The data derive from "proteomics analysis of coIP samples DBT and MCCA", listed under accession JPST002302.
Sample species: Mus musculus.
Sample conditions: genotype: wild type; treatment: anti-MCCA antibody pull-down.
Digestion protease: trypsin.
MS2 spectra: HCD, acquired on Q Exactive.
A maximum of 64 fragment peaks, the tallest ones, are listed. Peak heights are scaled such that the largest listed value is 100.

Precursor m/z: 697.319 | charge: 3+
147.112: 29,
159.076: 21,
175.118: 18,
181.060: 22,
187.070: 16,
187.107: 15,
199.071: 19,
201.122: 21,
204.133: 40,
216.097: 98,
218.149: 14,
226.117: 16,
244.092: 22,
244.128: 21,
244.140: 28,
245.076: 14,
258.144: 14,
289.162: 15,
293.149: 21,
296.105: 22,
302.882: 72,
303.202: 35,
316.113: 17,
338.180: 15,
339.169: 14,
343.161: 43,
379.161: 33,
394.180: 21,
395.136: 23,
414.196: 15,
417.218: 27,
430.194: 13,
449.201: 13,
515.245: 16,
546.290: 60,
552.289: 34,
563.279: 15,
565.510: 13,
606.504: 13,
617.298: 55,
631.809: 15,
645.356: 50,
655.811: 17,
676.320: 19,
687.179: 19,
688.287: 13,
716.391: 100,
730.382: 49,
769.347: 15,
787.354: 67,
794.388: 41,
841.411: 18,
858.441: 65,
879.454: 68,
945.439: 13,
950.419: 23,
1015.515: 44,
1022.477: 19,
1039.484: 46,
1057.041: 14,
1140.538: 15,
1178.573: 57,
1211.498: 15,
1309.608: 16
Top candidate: VDKGDSGQYTC(+57.02)YAVNEVGK
How sure: 0.99
Theoretical neutral mass: 2088.9422 Da
Intensity explained: 38%
Cleavages seen: 11 of 18
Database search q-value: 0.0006
Organism: Mus musculus
Ion assignments:
147.11	y1
187.11	a2
204.13	y2
303.20	y3
343.16	internal VNE
394.18	b8(2+)
395.14	internal C(+57.02)YA
414.20	internal AVNE
515.25	b5
546.29	y5
645.36	y6
716.39	y7
769.35	b8-18
787.35	b8
879.45	y8
950.42	b9
1039.48	y9
1140.54	y10
1211.50	b11